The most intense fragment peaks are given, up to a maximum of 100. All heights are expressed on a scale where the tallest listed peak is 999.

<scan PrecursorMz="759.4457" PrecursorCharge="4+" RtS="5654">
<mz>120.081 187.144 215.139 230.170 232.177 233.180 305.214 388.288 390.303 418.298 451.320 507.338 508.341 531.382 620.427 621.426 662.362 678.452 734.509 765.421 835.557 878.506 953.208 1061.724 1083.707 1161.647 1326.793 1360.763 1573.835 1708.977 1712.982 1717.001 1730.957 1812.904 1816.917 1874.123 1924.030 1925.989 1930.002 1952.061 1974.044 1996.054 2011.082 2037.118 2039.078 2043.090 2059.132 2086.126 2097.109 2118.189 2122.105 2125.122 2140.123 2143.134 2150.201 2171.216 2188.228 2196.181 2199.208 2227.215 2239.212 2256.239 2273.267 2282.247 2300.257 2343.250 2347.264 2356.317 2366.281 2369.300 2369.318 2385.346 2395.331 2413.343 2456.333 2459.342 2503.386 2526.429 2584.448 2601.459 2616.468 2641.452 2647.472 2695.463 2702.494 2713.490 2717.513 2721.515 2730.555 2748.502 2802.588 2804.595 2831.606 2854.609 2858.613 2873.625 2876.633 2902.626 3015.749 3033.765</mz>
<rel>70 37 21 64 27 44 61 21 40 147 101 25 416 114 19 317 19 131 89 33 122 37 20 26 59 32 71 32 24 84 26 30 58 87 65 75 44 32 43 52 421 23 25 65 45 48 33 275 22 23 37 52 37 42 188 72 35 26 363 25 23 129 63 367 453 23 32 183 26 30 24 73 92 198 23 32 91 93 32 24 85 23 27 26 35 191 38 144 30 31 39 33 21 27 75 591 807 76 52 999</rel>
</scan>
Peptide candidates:
#1 (+304.21)-IIFPAAEDK(+304.21)DQDLITIIGK(+304.21), carrying a sodium ion in place of a proton (+21.982 Da) at an undetermined site 90%
Protein: Vigilin (Hdlbp, Q9Z1A6)
Position in protein: 761-779
Protein's organism: Rattus norvegicus
Neutral mass: 3033.754 Da
Assigned peaks:
b12+	1974.04
y2+	508.34
y3+	621.43
b1+	418.30
b3+	678.45
y5+	835.56
b2+	531.38
y1+	451.32
y4+	734.51
b10+	1708.98
y11+	1874.12
y14-H2O+	2171.22
y9+	1326.79
F immonium	120.08
whole tag	305.21
a1+	390.30
b8+	1161.65
b18+	2584.45
y7+	1061.72
y13+	2118.19

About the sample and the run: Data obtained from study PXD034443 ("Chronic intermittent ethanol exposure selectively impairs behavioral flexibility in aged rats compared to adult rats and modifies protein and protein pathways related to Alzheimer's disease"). The sample was prepared from Rattus norvegicus. Experimental condition: material: hippocampus; time: aged (70 weeks old at start); tmt mix: ethanol gavage and water gavage rats; fraction: 12. Digestion was done with trypsin. Measured on Q Exactive HF.